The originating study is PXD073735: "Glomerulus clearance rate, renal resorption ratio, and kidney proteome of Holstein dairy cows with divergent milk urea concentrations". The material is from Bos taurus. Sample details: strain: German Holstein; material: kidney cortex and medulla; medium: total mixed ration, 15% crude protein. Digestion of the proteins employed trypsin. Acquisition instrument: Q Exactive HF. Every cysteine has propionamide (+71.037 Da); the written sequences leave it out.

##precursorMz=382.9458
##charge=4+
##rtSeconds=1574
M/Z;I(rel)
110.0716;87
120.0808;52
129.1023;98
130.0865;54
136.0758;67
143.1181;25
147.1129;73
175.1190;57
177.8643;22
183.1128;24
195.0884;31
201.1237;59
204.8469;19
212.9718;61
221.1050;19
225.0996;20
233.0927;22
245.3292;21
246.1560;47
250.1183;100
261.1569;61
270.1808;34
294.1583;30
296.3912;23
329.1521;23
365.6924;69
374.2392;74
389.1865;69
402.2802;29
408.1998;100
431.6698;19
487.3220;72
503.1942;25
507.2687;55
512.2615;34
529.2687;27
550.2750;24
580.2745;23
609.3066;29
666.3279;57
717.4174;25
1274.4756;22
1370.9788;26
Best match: HGVNVEVQGPHEAR - 0.99
Molecular formula: C64H101N23O21
Calculated mass: 1527.7542 Da
Precursor error: -0.1 ppm
Matched intensity: 31%
From protein: Putative helicase MOV-10 (MOV10, Q0V8H6)
Residues: 122-135
Protein's organism: Bos taurus
Order not fixed by the main ion series: H1-G2, E6-Q8, H11-E12
Fragment ions: 408.20 [b4]; 110.07 [imm. H]; 389.19 [y7-NH3²⁺]; 175.12 [y1]; 666.33 [y6]; 507.27 [b5]; 246.16 [y2]; 512.26 [y4]; 195.09 [b2]; 294.16 [b3]; 609.31 [y5]